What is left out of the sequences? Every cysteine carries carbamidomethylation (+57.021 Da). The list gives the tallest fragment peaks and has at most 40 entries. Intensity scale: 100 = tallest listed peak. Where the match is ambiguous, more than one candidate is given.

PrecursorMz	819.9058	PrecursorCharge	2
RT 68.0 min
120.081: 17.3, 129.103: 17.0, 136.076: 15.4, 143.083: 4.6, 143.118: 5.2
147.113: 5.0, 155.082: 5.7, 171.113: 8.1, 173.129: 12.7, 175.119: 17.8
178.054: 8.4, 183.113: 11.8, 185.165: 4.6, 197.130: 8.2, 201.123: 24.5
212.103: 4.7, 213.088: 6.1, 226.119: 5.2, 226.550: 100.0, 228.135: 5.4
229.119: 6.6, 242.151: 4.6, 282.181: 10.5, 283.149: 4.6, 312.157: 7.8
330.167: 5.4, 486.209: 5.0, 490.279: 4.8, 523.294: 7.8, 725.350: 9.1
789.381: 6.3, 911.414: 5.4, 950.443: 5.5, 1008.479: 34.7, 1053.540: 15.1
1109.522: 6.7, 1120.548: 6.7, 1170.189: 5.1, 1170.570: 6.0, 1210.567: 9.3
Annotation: 147.113 y1+ | 523.294 y4+ | 725.350 y6+ | 911.414 y7+ | 1008.479 y8+ | 1109.522 y9+ | 1210.567 y10+ | 201.123 b2+ | 129.103 y1-H2O+ | 183.113 b2-H2O+ | 282.181 b3-H2O+ | 173.129 a2+ | 312.157 internal-TVE-H2O | 330.167 internal-TVE | 120.081 immonium F
Matches:
- VTVETTPWSDFQTK | confident, 99%
Chemical formula: C74H111N17O25
Theoretical neutral mass: 1637.7937 Da
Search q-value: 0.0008
Observed mass: 1637.797 Da

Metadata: Experimental condition: material: tomb wall material. The proteins were cleaved with trypsin. Which instrument? Orbitrap Exploris 480.